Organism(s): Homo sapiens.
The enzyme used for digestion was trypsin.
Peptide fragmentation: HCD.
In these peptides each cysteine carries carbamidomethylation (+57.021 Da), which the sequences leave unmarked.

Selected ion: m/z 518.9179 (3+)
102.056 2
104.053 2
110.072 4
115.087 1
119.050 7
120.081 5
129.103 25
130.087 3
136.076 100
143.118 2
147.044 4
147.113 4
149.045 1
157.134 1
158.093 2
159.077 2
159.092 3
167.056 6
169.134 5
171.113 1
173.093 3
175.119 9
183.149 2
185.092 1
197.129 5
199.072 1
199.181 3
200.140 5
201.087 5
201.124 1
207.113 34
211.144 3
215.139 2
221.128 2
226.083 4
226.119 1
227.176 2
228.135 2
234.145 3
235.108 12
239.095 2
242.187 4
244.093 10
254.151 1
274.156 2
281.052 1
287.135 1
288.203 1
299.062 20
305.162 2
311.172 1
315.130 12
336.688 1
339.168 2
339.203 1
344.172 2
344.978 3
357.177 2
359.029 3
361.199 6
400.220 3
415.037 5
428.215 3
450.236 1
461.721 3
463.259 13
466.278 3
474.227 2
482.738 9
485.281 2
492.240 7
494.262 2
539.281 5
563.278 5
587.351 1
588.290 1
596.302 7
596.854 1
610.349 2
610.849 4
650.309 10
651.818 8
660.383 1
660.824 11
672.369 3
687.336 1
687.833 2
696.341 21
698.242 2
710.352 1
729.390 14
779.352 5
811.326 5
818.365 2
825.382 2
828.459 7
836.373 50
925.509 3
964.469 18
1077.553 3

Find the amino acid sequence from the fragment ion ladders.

The precursor appears at m/z 518.9179 with charge 3+; its neutral mass is 1553.732 Da.

y-ion series, C-terminus onward, starting at 19.018 (water plus a proton):
y1 175.119: +156.101 = R
y2 361.199: +186.080 = W
y3 492.240: +131.041 = M
y4 563.278: +71.038 = A
y5 650.309: +87.031 = S
y6 779.352: +129.043 = E
y7 836.373: +57.021 = G
y8 964.469: +128.096 = K
y9 1077.553: +113.084 = L/I
Final y -> MH+: 477.19 = an unassigned stretch

Putting the steps together: (477.19 Da)LKGESAMWR. This is not a full sequence. L is written for L/I.

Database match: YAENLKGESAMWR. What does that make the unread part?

Gap 477.19 -> YAEN (477.186)
Calculated mass 1553.730 Da; observed 1553.732 Da.

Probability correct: 99%
Peak identities: immonium E 102.06, immonium M 104.05, immonium Y 136.08, y1-NH3 158.09, internal SA 159.08, immonium W 159.09, internal AE-CO 173.09, y1 175.12, internal NL-CO 200.14, internal AE 201.09, a2 207.11, internal EN-H2O 226.08, internal NL 228.14, b2 235.11, internal LK 242.19, internal EN 244.09, internal AEN 315.13, internal ENL-H2O 339.17, y2-NH3 344.17, internal ENL 357.18, y2 361.20, internal AENL 428.22, y8-NH3 2+ 474.23, y8 2+ 482.74, y3 492.24, y9 2+ 539.28, y4 563.28, y10 2+ 596.30, y5 650.31, y11-H2O 2+ 651.82, y11 2+ 660.82, y12-H2O 2+ 687.34, y12-NH3 2+ 687.83, y12 2+ 696.34, y6 779.35, y7-H2O 818.37, y7 836.37, y8 964.47, y9 1077.55